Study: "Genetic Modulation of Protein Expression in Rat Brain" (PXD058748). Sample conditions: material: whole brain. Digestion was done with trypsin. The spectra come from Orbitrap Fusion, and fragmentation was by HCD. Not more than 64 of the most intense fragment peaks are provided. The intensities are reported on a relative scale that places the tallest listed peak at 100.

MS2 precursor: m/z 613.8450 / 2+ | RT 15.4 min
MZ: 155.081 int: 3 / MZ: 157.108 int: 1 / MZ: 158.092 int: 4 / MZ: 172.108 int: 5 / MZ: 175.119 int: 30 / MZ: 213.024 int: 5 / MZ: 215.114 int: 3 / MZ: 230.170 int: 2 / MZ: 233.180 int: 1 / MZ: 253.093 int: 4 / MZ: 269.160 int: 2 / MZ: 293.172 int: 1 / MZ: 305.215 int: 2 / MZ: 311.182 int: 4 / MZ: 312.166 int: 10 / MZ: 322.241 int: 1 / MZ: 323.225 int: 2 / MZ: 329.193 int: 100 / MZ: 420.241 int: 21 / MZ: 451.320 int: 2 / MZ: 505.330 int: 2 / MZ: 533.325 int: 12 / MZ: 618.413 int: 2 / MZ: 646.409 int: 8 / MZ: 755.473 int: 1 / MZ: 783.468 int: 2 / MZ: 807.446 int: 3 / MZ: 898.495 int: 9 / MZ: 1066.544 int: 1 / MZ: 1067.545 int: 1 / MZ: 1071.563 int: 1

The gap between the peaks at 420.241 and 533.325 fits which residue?
The residue matching the gap of 113.084 is leucine or isoleucine (L/I), residue mass 113.084.

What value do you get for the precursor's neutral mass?
In daltons, 1225.675, from (m/z − 1.00728) × 2.

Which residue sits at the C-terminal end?
Arginine, written R.

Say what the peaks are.
y3 329.193, y1 175.119, b1 420.241, b2 533.325, y3-17 312.166, b5 898.495, b3 646.409, y1-17 158.092, y3-18 311.182, internal-HD 253.093, internal-PG 155.081, y7 807.446, y2-17 215.114, a2 505.330, b4 783.468, tag ion 305.215, a3 618.413, y1-18 157.108, a4 755.473

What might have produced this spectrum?
1) (+304.21)-DIIHDPGR	99%

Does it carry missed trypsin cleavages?
None.

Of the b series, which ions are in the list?
b1, b2, b3, b4 and b5.

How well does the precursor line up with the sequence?
+1.2 ppm, based on a calculated m/z of 613.8443.